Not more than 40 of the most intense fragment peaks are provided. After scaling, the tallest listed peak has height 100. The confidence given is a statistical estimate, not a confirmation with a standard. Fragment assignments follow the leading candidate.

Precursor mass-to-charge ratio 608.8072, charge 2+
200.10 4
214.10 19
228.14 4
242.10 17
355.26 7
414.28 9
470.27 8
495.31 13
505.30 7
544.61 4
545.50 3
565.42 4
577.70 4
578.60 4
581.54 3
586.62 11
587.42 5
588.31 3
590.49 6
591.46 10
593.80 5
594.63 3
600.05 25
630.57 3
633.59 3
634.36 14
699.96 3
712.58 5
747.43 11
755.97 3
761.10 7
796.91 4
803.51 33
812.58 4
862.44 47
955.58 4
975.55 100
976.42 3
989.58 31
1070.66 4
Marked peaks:
y4	505.30
y5	634.36
y6	747.43
y7	862.44
y8	975.55
b2	242.10
b3	355.26
b4	470.27
b6	712.58
b8	955.58
b5-H2O	565.42
a2	214.10
precursor-H2O++	600.05
y8 isotope	976.42
Best hit: [+57.0215]-ALIDIENEDK (0.70) / none of these (0.30)
Measured neutral mass: 1215.600 Da

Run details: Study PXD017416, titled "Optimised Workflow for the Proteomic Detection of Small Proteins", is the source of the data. Species sampled: Bacillus subtilis subsp. subtilis str. 168. The protease used was trypsin. Note that fragmentation was by CID. Fragment masses are of low resolution, good to about 0.5 m/z.